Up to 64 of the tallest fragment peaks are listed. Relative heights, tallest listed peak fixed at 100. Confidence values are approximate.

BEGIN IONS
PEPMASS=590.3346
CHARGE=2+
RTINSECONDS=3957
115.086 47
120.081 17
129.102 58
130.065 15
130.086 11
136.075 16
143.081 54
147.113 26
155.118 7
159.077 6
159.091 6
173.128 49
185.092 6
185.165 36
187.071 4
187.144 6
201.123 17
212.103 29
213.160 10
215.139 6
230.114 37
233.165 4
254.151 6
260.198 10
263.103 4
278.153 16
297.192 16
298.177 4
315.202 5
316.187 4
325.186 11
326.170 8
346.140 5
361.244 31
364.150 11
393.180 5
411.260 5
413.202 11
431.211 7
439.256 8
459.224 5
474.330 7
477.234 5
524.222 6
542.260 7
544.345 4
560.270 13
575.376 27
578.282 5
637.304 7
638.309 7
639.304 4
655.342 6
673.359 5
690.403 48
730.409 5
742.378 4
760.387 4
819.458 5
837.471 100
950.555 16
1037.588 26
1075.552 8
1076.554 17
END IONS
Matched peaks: 147.11 y1 +K; 260.20 y2 +I; 361.24 y3 +T; 474.33 y4 +I; 575.38 y5 +T; 690.40 y6 +D; 837.47 y7 +F; 950.56 y8 +L; 1037.59 y9 +S; 143.08 b2 +AA; 230.11 b3 +S; 129.10 y1-H2O; 130.09 y1-NH3; 819.46 y7-H2O; 212.10 b3-H2O; 325.19 b4-H2O; 115.09 a2; 159.08 internal-AS; 173.13 internal-SL-CO; 187.14 internal-TI-CO; 201.12 internal-SL; 215.14 internal-TI; 263.10 internal-FD; 298.18 internal-TIT-H2O; 316.19 internal-TIT; 346.14 internal-FDT-H2O; 364.15 internal-FDT; 431.21 internal-DTIT; 477.23 internal-LFDT; 120.08 immonium F
Sequence: AASLFDTITIK [confident, 99%]
PTMs: none; Formula: C54H90N12O17; Monoisotopic mass: 1178.6547 Da; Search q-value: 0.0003; Observed mass: 1178.655 Da; Order taken from the database: none
Probable co-eluting peptide: VLEGYKPDLIIMDMK (3+), giving 213.16 b2; 278.15 y2; 393.18 y3; 524.22 y4; 637.30 y5; 1075.55 y9

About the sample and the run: Peptides were generated by digestion with trypsin. The mass spectrometer used was Orbitrap Exploris 480, with HCD as the fragmentation method.